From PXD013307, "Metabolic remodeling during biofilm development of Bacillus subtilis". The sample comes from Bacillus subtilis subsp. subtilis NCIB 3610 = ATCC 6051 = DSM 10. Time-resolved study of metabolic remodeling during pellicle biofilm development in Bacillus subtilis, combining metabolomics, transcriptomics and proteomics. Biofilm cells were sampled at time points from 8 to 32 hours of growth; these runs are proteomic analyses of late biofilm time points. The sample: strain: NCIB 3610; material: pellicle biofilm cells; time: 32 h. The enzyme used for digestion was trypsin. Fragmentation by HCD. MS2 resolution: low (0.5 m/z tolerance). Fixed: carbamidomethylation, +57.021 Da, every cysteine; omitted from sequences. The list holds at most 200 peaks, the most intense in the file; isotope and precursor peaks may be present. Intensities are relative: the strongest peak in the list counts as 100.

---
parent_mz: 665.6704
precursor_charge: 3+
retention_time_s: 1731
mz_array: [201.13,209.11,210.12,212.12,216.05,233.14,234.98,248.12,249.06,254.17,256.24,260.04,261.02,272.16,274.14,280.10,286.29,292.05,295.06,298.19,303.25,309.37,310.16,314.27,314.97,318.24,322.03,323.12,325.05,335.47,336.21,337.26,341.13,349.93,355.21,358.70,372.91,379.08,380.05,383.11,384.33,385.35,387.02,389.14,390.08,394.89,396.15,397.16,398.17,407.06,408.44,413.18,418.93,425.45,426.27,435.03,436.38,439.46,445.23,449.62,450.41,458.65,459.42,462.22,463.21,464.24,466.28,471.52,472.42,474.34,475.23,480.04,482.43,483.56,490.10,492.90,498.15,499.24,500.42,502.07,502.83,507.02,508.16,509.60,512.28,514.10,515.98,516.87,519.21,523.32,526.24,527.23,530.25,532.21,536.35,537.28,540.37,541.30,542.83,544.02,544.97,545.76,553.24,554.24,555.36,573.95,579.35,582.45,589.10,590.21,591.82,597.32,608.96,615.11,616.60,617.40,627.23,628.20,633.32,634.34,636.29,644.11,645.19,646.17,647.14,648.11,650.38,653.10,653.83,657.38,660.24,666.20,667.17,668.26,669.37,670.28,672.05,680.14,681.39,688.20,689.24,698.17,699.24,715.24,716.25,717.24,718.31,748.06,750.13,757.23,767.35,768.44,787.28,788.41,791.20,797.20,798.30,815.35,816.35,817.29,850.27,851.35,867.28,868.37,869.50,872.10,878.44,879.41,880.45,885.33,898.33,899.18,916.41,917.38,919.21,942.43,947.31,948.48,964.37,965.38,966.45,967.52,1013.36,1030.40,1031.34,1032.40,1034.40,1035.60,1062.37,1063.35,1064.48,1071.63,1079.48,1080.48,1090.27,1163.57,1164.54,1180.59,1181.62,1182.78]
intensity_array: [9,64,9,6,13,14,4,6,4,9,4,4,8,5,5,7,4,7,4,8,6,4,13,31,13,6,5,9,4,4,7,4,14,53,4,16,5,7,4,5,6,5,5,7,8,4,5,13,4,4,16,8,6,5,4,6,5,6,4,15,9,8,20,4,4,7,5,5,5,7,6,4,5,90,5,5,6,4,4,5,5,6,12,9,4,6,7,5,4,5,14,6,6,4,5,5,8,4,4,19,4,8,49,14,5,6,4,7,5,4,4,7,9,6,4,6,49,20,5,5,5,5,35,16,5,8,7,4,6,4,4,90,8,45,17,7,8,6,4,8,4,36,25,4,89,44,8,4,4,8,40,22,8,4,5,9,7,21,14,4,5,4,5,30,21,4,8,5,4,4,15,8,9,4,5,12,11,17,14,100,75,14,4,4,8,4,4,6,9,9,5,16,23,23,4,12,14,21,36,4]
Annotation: [(303.25, "y2 +KR"), (466.28, "y3 +Y"), (553.24, "y4 +S"), (668.26, "y5 +N(+0.98)"), (767.35, "y6 +V"), (868.37, "y7 +T"), (965.38, "y8 +P"), (1079.48, "y9 +N"), (540.37, "y9++"), (1180.59, "y10 +T"), (209.11, "b2 +HA"), (310.16, "b3 +T"), (397.16, "b4 +S"), (645.19, "b6 +FT"), (323.12, "b6++"), (716.25, "b7 +A"), (358.70, "b7++"), (815.35, "b8 +V"), (916.41, "b9 +T"), (458.65, "b9++"), (1030.40, "b10 +N"), (627.23, "b6-H2O"), (898.33, "b9-H2O"), (449.62, "b9-H2O++"), (398.17, "b4 isotope"), (554.24, "y4 isotope"), (628.20, "b6-H2O isotope"), (646.17, "b6 isotope"), (669.37, "y5 isotope"), (717.24, "b7 isotope"), (768.44, "y6 isotope"), (816.35, "b8 isotope"), (869.50, "y7 isotope"), (899.18, "b9-H2O isotope"), (917.38, "b9 isotope"), (966.45, "y8 isotope")]
Peptide call: HATSFTAVTNPTVN(+0.98)SYKR
Confidence: good, 90%
Mods: deamidation on N14; Molecular formula: C87H135N25O29; Calculated monoisotopic mass: 1993.9858 Da; Mass error: +1.8 ppm; Explained intensity: 40%; Cleavages seen: 14 of 17; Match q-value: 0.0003; Observed mass: 1993.989 Da; Residues whose order the peaks leave open: H1-A2, F5-T6, K17-R18